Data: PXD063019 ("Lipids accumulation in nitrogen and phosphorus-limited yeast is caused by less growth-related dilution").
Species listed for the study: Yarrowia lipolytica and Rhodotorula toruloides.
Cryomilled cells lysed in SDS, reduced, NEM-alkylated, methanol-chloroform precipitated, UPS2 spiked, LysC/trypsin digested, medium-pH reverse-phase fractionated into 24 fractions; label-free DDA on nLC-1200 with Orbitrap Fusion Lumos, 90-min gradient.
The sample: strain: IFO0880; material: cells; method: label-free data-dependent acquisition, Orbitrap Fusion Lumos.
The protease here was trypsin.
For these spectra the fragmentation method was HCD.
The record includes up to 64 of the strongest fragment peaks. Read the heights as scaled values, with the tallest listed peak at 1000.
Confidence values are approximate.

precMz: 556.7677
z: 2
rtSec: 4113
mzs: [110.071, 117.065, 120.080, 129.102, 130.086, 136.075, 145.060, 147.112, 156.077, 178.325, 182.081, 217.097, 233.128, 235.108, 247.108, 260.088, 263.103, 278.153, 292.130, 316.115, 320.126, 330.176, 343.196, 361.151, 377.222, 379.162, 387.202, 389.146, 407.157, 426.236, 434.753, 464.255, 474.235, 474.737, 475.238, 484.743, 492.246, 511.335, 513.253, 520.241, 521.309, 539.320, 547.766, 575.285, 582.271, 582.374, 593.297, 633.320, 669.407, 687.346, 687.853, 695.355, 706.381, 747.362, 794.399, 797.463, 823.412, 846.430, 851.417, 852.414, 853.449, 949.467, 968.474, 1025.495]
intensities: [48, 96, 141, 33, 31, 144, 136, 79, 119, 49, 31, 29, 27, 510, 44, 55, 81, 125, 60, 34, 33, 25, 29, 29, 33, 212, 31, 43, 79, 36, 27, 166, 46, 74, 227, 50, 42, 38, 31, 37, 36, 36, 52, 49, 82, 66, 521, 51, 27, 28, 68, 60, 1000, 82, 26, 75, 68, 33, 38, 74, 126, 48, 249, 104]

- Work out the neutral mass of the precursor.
  It is 1111.521 Da, since (m/z − 1.00728) × 2 gives that value.

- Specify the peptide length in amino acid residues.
  Number of residues: 10.

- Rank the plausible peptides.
  SGDFIESVMK
Match confidence: high

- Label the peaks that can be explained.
  y6 at 706.381, y5 at 593.297, int(DF-CO) at 235.108, y8 at 968.474, a4 at 379.162, y4 at 464.255, immonium F at 120.080, b2 at 145.060, y7 at 853.449, y2 at 278.153, y9 at 1025.495, a2 at 117.065, int(DF) at 263.103, b4 at 407.157, y1 at 147.112, b3 at 260.088, precursor-H2O^2 at 547.766, y8^2 at 484.743, y5-H2O at 575.285, b4-H2O at 389.146, a5 at 492.246, b5 at 520.241, int(GDF) at 320.126, y3 at 377.222, y1-H2O at 129.102, y1-NH3 at 130.086, y9^2 at 513.253

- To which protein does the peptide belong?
  Valine--tRNA ligase, mitochondrial (AAT19DRAFT_16528, A0A2T0A3L0, Rhodotorula toruloides), residues 534 to 543 (other genes whose proteins hold it: 3).

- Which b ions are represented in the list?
  b2, b3, b4 and b5.

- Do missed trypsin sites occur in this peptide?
  Missed cleavages: none.